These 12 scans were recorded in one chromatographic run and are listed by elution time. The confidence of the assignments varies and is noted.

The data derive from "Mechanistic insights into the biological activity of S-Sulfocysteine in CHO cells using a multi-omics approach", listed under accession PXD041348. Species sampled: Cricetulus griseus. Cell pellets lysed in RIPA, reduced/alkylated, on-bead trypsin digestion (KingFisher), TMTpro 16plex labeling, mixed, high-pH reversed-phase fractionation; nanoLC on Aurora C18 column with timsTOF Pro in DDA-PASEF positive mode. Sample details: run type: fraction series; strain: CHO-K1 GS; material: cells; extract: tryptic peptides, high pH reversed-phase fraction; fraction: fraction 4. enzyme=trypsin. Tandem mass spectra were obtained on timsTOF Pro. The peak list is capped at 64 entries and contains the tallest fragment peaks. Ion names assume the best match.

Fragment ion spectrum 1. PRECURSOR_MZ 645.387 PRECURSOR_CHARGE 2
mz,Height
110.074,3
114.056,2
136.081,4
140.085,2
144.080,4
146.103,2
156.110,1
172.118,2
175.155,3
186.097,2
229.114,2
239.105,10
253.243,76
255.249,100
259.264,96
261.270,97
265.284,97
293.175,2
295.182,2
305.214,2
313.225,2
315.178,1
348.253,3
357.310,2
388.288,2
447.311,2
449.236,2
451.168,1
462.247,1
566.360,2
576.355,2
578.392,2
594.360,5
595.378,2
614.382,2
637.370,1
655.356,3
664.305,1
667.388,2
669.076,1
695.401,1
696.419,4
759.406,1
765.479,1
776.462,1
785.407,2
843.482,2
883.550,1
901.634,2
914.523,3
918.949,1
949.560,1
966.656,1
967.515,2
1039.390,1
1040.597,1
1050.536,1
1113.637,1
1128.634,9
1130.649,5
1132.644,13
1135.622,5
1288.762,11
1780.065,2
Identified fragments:
305.214  whole tag
348.253  a(1)
566.360  a(3)
576.355  b(3)-H2O
594.360  b(3)
595.378  y(3)
695.401  b(4)
696.419  y(4)
843.482  y(5)
914.523  y(6)
Match: [+304.2071]-AAFTSGK[+304.2071] (confidence 90%)
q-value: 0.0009 | Order taken from the database: S5-K7

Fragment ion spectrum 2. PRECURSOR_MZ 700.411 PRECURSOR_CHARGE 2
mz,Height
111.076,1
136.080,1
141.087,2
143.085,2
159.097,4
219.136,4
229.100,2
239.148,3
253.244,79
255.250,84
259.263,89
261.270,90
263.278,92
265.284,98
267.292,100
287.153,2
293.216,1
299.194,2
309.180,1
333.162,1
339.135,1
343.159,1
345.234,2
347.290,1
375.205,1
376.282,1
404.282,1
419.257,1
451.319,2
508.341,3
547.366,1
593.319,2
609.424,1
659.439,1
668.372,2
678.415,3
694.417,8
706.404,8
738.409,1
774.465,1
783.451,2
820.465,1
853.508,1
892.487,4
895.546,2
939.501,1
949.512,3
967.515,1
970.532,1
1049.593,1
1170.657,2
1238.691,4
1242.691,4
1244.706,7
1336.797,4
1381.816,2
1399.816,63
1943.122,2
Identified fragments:
419.257  b(2)
451.319  y(1)
508.341  y(2)
593.319  b(4)
694.417  y(3)
706.404  b(5)
892.487  b(6)
949.512  b(7)
1399.816  precursor
Match: [+304.2071]-GGSSIWGK[+304.2071] (confidence 90%)
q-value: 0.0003 | Order taken from the database: G1-G2

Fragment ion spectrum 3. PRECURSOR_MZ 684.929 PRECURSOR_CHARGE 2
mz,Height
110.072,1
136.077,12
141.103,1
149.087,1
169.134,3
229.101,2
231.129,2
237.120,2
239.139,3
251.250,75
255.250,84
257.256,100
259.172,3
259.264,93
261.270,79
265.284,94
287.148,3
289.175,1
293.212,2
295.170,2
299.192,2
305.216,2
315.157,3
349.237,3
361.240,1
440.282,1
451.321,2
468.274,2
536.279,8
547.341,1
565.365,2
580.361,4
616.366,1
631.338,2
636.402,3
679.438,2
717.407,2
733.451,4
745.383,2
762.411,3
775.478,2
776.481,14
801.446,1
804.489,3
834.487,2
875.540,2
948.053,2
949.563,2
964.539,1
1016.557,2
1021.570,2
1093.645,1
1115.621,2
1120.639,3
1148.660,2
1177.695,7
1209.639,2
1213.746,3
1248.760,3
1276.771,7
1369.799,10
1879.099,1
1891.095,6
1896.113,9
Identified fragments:
305.216  whole tag
451.321  y(1)
565.365  b(2)
636.402  b(3)
733.451  b(4)
804.489  y(5)
Match: [+304.2071]-FIAPGQK[+304.2071] (confidence 90%)
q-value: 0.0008 | Order taken from the database: F1-I2, G5-Q6

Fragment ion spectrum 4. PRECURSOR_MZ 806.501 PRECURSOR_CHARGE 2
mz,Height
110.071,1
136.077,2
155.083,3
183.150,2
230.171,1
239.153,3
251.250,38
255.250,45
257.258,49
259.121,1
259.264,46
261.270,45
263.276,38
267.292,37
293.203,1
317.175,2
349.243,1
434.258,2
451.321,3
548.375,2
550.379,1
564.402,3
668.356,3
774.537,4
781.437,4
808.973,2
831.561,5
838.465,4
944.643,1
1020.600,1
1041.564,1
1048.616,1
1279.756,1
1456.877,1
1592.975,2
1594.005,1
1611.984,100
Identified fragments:
434.258  b(1)
451.321  y(1)
564.402  y(2)
668.356  b(3)
774.537  y(4)
781.437  b(4)
831.561  y(5)
838.465  b(5)
944.643  y(6)
1020.600  a(7)
1048.616  b(7)
1611.984  precursor
Match: [+304.2071]-ESFLGPILK[+304.2071] (confidence 90%)
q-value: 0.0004 | Order taken from the database: S2-F3, P6-I7

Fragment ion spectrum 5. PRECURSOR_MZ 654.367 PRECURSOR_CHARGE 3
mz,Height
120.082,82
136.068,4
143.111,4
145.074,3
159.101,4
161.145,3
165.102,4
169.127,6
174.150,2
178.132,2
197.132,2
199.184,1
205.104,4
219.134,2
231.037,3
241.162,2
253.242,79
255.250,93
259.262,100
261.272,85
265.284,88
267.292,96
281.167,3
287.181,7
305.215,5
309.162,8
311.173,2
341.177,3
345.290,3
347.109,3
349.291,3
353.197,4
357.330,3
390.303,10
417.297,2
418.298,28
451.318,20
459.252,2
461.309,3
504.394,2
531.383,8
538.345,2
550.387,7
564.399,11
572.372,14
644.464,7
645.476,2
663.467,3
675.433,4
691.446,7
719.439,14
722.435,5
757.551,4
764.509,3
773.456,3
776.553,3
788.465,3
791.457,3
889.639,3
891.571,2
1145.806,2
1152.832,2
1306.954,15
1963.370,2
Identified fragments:
120.082  imm F
305.215  whole tag
390.303  a(1)
418.298  b(1)
451.318  y(1)
564.399  y(2)
572.372  b(3)
675.433  y(3)-NH3
691.446  a(4)
719.439  b(4)
Match: [+304.2071]-IPGFC[+57.0215]EGGFQIK[+304.2071] (confidence 90%)
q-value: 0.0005 | Order taken from the database: P2-G3, C5-Q10

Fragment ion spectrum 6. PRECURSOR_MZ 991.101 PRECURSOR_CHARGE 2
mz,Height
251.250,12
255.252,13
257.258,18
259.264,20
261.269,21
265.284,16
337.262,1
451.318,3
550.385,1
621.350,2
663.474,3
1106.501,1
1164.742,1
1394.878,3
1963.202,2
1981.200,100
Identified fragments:
451.318  y(1)
550.385  y(2)
621.350  b(3)
663.474  y(3)
1164.742  y(8)
1981.200  precursor
Match: [+304.2071]-QTSPVSAMLVLVK[+304.2071] (confidence 90%)
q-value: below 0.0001 | Order taken from the database: Q1-S3, P4-V5, S6-V10

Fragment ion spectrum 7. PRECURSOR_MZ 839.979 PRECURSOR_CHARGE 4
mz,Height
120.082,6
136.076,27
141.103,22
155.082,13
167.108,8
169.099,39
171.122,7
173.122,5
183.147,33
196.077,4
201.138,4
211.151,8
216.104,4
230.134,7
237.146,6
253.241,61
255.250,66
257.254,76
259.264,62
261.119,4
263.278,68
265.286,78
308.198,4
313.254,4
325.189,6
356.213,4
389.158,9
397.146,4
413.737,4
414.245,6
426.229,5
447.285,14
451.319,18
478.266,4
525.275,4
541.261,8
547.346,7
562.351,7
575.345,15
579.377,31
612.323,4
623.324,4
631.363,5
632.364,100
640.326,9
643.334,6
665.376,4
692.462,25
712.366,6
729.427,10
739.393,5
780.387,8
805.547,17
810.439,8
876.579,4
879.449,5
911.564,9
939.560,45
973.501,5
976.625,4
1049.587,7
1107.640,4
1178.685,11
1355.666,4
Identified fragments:
136.076  imm Y
308.198  int PPL
325.189  int PLN
447.285  b(2)
451.319  y(1)
541.261  int PLNTD
547.346  a(3)
562.351  y(2)-NH3
575.345  b(3)
579.377  y(2)
632.364  b(4)
640.326  int PLNTDV
692.462  y(3)
729.427  b(5)
805.547  y(4)
876.579  y(5)
911.564  a(7)
939.560  b(7)
1107.640  b(9)
1178.685  b(10)
Match: [+304.2071]-AAQGPPLPAAPLNTDVVAYTQTALLQK[+304.2071] (confidence 90%)
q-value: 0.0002 | Order taken from the database: A1-A2, P6-L7, P8-A9, P11-T22

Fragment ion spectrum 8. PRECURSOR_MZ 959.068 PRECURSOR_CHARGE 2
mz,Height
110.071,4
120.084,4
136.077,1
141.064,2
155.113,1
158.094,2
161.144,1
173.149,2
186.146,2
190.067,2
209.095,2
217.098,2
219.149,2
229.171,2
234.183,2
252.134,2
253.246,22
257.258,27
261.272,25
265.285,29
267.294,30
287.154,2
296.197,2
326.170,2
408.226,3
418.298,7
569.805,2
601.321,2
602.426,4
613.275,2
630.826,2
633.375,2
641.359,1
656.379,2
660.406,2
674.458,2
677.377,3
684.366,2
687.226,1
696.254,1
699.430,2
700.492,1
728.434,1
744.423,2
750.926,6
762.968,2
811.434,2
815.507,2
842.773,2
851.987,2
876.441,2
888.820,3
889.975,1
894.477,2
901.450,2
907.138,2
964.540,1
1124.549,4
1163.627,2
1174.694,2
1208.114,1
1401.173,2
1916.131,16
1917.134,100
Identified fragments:
418.298  b(1)
699.430  y(3)
1174.694  y(8)
1917.134  precursor
Match: [+304.2071]-LPVEAFSAVFTK[+304.2071] (confidence 90%)
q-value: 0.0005 | Order taken from the database: P2-E4, A5-V9, F10-K12

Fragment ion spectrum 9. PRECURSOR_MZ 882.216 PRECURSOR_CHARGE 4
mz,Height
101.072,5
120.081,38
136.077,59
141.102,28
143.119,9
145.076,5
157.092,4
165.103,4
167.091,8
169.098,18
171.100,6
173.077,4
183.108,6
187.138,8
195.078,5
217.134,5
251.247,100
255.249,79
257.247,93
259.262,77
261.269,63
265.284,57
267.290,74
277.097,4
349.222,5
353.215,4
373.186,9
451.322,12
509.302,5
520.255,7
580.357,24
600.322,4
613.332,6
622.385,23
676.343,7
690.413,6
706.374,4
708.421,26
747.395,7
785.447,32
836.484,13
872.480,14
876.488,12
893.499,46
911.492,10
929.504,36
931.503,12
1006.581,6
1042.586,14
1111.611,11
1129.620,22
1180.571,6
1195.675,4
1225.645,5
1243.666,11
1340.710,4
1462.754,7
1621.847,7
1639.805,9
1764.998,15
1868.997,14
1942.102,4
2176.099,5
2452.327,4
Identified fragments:
101.072  imm Q
120.081  imm F
136.077  imm Y
373.186  int PFQ
451.322  y(1)
509.302  b(2)
520.255  int PFQF
580.357  y(2)
622.385  b(3)
676.343  int PFQFGV
690.413  y(3)-H2O
708.421  y(3)
785.447  b(4)
836.484  y(4)
872.480  b(5)
893.499  y(5)
911.492  b(6)-H2O
929.504  b(6)
1006.581  y(6)
1042.586  b(7)
1111.611  b(8)-H2O
1129.620  b(8)
1225.645  b(9)-H2O
1243.666  b(9)
1340.710  b(10)
1639.805  b(14)-NH3
2176.099  b(18)
Match: [+304.2071]-FGLYSGLSNPASSAPFQFGVSTLGQQEK[+304.2071] (confidence 99%)
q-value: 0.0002 | Order taken from the database: F1-G2, A11-F18, G19-T22

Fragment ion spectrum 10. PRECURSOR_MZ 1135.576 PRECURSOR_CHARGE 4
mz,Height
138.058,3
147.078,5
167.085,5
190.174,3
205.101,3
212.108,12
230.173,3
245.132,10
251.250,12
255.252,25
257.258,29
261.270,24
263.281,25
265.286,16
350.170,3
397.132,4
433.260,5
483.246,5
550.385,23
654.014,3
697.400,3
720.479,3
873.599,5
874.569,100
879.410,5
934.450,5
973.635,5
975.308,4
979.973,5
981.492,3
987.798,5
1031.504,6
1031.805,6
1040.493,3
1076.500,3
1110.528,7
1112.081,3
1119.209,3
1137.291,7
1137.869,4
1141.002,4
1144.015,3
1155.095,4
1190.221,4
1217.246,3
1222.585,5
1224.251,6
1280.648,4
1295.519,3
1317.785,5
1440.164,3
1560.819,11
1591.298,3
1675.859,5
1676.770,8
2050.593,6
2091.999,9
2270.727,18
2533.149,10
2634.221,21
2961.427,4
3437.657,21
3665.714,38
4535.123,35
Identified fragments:
550.385  y(2)
874.569  y(5)
973.635  y(6)
979.973  b(14)++
1560.819  b(10)
1675.859  b(11)
2533.149  b(19)
2634.221  b(20)
2961.427  b(23)-H2O
3665.714  b(29)
Match: [+304.2071]-QTRPVQSWLC[+57.0215]DPDAMEQGETPFTMLQSQVPNIVK[+304.2071] (confidence 60%)

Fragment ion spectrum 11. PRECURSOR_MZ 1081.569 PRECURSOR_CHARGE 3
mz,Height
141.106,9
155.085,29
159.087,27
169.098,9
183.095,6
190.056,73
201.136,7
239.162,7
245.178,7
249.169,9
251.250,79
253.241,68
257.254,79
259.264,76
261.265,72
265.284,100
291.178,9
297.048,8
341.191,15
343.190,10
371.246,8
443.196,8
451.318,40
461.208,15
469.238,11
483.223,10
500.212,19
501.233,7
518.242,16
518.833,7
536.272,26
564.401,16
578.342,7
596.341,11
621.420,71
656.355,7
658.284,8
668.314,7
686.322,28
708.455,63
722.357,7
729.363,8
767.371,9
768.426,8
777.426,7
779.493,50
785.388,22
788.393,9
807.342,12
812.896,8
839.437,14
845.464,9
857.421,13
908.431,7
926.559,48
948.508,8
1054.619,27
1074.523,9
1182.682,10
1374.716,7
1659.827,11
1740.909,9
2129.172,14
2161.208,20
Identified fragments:
190.056  b(1)
443.196  b(4)-H2O
451.318  y(1)
461.208  b(4)
500.212  b(5)-H2O
564.401  y(2)
621.420  y(3)
668.314  b(7)-H2O
686.322  b(7)
708.455  y(4)
767.371  b(8)-H2O
779.493  y(5)
785.388  b(8)
926.559  y(6)
1054.619  y(7)
1182.682  y(8)
Match: [+42.0106]-M[+15.9949]LGTGPAVATASSATSSNVSVLQQFASGLK[+304.2071] (confidence 90%)
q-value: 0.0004 | Order taken from the database: L2-T4, G5-A7, A9-L22

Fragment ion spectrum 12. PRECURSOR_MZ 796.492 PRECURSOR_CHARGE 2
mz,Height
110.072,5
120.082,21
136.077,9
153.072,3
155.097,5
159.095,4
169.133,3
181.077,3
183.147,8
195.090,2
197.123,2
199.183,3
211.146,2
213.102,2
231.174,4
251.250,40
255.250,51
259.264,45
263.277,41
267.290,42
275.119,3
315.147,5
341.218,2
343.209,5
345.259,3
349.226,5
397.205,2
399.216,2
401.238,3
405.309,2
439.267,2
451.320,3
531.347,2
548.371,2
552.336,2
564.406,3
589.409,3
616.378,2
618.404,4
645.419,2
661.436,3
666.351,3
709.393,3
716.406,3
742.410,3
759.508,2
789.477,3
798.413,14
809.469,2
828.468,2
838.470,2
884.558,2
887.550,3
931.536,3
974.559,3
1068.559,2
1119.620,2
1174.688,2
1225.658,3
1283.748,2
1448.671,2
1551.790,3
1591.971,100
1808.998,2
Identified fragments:
120.082  imm F
439.267  y(7)++
618.404  b(3)
661.436  y(5)
931.536  b(6)
974.559  y(8)
1174.688  y(10)
1591.971  precursor
Match: [+304.2071]-LSLPTDLLIFR (confidence 90%)
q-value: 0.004 | Order taken from the database: S2-L3, T5-D6, L7-R11